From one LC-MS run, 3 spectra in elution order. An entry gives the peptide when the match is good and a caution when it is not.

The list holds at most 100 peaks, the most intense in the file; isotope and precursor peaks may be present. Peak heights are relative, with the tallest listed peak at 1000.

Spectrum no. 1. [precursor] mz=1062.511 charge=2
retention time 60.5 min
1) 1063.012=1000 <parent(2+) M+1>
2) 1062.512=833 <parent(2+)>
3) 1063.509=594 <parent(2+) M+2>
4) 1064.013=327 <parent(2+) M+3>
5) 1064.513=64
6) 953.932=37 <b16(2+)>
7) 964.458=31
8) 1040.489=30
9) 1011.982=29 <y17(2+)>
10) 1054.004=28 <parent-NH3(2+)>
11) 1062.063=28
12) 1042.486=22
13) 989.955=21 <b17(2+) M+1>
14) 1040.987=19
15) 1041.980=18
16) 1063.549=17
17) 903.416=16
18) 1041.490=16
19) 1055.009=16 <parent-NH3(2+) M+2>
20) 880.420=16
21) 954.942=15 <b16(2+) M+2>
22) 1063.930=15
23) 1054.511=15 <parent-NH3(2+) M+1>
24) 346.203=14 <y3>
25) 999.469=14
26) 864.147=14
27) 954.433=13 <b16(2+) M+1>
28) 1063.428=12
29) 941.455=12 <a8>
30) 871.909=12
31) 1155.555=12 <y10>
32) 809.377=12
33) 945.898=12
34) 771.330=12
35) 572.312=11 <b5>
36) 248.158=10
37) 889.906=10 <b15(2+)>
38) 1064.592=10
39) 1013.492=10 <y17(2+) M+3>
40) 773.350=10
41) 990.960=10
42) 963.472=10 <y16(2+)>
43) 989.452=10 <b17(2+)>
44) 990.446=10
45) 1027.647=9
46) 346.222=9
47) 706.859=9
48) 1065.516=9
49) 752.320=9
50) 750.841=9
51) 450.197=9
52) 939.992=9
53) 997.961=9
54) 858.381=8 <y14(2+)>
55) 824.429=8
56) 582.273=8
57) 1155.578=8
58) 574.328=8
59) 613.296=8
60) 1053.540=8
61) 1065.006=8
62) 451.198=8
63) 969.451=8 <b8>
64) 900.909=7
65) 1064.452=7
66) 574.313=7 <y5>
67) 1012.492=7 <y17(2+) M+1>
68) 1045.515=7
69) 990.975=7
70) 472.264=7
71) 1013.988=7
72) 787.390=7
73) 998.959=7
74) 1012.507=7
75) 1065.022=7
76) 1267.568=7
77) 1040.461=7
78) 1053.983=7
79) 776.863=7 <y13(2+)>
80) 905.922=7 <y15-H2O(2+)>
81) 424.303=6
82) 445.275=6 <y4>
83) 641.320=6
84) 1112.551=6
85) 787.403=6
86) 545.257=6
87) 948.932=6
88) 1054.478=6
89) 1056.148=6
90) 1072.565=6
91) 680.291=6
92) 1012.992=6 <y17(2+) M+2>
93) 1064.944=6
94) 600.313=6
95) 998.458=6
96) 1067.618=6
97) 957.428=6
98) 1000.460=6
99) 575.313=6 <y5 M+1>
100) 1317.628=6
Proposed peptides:
1. TPPLYEMHIYAPDEVQAK, carrying a sodium ion in place of a proton (+21.982 Da) at an undetermined site (90%)
Observed mass: 2123.007 Da

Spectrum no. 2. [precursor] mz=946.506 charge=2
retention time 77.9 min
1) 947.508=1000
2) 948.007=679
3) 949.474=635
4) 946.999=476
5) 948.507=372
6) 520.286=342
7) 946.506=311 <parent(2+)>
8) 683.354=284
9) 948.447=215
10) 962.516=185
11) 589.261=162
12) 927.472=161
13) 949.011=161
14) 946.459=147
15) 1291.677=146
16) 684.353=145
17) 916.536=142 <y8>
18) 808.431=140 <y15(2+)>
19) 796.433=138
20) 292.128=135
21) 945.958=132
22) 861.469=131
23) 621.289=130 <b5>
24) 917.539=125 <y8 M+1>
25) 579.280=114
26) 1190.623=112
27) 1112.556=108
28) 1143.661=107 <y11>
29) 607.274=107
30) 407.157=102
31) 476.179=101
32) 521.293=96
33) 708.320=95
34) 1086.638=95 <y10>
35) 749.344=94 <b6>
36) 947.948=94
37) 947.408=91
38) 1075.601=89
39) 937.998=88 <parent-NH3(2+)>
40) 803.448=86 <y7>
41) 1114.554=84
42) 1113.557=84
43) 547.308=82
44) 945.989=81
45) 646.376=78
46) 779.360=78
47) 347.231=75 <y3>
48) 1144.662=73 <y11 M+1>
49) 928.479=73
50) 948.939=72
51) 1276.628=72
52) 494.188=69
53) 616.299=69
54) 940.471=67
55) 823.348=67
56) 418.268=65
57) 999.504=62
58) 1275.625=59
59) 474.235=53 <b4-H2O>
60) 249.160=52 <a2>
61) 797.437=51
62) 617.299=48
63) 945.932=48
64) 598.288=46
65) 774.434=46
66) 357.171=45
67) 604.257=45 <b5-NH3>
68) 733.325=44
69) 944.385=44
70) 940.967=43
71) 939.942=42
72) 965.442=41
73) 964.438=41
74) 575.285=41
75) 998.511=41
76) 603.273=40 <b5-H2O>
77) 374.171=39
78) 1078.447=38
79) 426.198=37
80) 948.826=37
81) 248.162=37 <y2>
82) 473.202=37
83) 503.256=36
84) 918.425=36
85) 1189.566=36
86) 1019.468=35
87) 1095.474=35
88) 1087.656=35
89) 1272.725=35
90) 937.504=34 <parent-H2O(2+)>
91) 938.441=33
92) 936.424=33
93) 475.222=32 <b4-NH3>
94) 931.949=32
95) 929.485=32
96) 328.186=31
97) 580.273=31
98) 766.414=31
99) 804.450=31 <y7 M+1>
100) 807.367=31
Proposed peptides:
1. LYTNEQGGILDDLIVTK (99%)
Modifications: none
Molecular formula: C84H138N20O29
Share of listed intensity explained: 16%
Bond coverage: 8 of 16
Observed mass: 1890.997 Da

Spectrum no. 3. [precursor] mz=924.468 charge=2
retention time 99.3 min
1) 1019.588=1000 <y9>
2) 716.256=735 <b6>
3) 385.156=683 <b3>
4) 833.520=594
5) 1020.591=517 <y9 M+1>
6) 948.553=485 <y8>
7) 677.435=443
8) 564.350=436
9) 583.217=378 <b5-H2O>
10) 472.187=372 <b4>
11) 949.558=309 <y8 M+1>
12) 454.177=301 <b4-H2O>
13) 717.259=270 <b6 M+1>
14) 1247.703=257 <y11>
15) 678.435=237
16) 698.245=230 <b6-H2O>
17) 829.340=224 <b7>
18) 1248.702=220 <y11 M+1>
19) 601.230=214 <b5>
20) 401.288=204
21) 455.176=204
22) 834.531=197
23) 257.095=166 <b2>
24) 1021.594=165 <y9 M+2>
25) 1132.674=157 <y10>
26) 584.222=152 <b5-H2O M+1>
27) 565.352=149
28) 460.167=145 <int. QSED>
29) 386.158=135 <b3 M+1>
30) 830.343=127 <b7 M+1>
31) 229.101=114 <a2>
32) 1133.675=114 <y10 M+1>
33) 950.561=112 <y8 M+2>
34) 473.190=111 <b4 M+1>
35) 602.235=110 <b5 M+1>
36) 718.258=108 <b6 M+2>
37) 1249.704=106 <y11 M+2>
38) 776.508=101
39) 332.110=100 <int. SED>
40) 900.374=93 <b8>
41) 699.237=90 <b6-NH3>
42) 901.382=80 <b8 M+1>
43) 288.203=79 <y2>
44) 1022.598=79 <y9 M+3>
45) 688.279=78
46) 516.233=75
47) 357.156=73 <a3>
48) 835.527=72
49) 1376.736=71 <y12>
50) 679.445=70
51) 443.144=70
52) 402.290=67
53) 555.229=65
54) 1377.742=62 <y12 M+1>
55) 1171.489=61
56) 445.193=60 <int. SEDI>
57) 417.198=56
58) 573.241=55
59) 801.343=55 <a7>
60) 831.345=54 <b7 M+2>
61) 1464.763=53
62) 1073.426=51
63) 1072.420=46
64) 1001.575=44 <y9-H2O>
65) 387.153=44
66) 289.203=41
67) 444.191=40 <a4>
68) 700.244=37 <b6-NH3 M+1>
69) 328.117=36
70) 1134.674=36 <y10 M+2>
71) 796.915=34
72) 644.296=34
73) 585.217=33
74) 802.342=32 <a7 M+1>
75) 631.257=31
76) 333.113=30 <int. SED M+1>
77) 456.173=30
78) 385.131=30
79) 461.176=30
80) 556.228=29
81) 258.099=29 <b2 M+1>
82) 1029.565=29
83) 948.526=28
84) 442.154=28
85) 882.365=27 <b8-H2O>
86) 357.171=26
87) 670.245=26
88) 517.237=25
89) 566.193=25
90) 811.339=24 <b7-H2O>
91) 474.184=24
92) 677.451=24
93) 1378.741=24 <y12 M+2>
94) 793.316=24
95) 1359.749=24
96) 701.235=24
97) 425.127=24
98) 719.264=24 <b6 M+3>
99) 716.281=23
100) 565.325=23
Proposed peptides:
1. C(pyrocam)IQSEDIAEGVLYVLR (75%)
2. anything else (25%)
Observed mass: 1846.921 Da

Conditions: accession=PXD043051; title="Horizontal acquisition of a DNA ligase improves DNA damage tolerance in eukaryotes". Material from Adineta vaga was analysed. Sample details: material: whole animal soluble protein extract. Protease used: trypsin. MS instrument: timsTOF Pro.